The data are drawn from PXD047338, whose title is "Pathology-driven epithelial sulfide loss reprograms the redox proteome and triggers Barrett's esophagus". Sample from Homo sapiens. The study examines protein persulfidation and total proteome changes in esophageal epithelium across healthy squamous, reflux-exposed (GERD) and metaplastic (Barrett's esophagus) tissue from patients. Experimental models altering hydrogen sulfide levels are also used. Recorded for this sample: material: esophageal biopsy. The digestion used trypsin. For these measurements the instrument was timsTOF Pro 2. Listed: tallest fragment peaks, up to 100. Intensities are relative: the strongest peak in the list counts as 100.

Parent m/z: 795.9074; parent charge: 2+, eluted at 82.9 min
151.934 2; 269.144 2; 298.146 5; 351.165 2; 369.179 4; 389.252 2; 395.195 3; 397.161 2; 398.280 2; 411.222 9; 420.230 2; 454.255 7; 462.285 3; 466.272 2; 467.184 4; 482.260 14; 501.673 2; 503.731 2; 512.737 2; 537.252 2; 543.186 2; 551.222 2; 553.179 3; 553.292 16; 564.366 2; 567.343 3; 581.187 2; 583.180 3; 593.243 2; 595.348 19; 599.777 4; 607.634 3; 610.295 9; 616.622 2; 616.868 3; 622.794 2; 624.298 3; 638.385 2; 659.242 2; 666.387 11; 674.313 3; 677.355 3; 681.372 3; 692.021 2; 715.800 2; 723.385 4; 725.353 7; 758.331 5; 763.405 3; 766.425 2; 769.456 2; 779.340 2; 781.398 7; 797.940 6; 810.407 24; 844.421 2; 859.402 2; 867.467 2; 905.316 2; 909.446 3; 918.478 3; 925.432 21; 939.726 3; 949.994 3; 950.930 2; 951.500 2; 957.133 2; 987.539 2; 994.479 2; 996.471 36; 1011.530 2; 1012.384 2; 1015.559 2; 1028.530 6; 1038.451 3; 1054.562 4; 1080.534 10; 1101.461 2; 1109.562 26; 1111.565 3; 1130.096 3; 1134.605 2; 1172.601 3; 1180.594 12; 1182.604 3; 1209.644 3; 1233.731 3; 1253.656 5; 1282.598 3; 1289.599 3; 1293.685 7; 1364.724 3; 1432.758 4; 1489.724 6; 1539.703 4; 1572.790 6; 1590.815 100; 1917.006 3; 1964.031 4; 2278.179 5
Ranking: {"PEALALADSLGSQYR": 0.99}
Mods: none
Chemical formula: C69H111N19O24
Share of listed intensity explained: 55%
Cleavages seen: 10 of 14
Organism: Homo sapiens
Specificity: one end was not made by the enzyme
What each peak is:
1590.82	p
996.47	y9
1109.56	y10
810.41	y7
925.43	y8
595.35	b6
482.26	b5
1180.59	y11
666.39	b7
411.22	b4
610.30	y5
781.40	b8
1293.69	y12
1253.66	b13
723.39	y6
763.41	b8-18
1364.72	y13
638.39	a7